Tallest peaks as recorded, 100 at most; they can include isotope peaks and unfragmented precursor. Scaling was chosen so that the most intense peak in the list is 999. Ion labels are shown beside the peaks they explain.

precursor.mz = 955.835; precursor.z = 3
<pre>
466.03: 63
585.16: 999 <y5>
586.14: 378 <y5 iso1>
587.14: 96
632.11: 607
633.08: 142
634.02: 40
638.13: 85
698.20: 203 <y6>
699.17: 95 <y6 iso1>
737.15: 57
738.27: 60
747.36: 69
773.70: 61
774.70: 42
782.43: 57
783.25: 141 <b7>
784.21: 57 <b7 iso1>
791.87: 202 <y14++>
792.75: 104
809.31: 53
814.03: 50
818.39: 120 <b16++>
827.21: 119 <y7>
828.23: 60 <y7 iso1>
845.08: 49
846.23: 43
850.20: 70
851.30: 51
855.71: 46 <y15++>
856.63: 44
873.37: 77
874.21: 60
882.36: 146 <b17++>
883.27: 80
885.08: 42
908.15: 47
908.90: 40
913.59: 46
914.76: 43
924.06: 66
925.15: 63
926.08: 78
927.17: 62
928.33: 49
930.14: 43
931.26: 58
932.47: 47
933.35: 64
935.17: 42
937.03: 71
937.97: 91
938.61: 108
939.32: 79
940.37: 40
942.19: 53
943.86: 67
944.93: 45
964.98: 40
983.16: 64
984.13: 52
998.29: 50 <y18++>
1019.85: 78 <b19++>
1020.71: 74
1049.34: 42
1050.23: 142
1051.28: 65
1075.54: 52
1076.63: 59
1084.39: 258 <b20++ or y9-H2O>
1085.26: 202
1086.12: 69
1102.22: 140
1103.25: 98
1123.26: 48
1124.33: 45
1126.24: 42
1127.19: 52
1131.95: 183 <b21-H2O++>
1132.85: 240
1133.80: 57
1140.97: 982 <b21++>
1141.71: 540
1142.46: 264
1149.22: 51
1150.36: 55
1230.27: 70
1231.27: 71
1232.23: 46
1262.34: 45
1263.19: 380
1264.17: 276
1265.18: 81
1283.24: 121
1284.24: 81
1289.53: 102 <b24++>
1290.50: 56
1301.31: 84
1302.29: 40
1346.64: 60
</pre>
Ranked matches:
- AFISHNLSLGDQPLAAQFQEIPAELR: 99%
Explained intensity: 37%
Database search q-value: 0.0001
Residues whose order the peaks leave open: A1-L7, L9-D11, P13-A16, F18-Q19, P22-E24, L25-R26

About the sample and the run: Protein digestion was performed with trypsin. Fragmentation mode: CID. Fragment m/z values are accurate only to about 0.5.